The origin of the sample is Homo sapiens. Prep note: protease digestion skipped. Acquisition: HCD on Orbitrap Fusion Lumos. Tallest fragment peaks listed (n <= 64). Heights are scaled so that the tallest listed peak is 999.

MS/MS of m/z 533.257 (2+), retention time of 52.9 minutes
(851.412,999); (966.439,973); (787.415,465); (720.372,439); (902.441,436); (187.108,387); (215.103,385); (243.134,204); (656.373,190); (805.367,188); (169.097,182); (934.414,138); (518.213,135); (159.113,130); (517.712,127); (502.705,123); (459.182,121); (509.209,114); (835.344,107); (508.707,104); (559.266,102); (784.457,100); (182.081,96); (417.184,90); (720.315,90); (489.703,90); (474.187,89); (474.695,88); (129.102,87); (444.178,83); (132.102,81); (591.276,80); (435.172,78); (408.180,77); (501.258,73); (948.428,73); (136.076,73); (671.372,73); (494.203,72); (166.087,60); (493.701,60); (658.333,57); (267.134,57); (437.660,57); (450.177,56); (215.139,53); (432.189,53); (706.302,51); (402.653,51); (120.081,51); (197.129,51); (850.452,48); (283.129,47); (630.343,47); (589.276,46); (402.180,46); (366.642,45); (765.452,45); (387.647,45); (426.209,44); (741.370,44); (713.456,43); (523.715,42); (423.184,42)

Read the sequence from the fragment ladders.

From precursor m/z 533.257 and charge 2+, the neutral mass comes to 1064.499 Da.

Series: y; read from: C-terminus; start: water plus a proton (19.018):
y1 132.102: +113.084 = L/I
y3 408.180: +276.078 = a gap, perhaps E + M(+15.99)
y ion 720.372: +312.192 = perhaps R + R
y ion 851.412: +131.040 = M
y ion 966.439: +115.027 = D
Whole peptide (MH+) minus the last y ion: 99.07 = V

b-ion ladder, read starting at the N-terminus, from a single proton (1.007):
b2 215.103: +214.096 = a gap, perhaps D + V
b ion 559.266: +344.163 = a gap of unknown composition
b ion 658.333: +99.067 = V
b ion 805.367: +147.034 = M(+15.99)
b ion 934.414: +129.047 = E
From the final b ion to the whole peptide (MH+ minus water): 113.08 = L/I

Across the two ladders, b 559.266 to the complement of y 720.372: 213.12 = a gap, perhaps G + R, or N + V

Reading, N- to C-terminus: VDM[213.12]VM(+15.99)EL (unresolved stretches are given as masses). Any L could be I.

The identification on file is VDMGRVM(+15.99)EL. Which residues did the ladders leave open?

213.12 Da is GR, whose residues add up to 213.123.
Its calculated mass is 1064.499 Da, and the precursor gives 1064.499.

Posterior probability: 99%
Annotation: y1 (132.102); y3 (408.180); y6 (720.372); y7 (851.412); y7++ (426.209); y8 (966.439); b2 (215.103); b5 (559.266); b6 (658.333); b7 (805.367); b8 (934.414); y2-H2O (243.134); y6-CH4SO (656.373); y7-CH4SO (787.415); y8-CH4SO (902.441); y8-H2O (948.428); b7-CH4SO (741.370); a2 (187.108); a6 (630.343); precursor-CH4SO++ (501.258)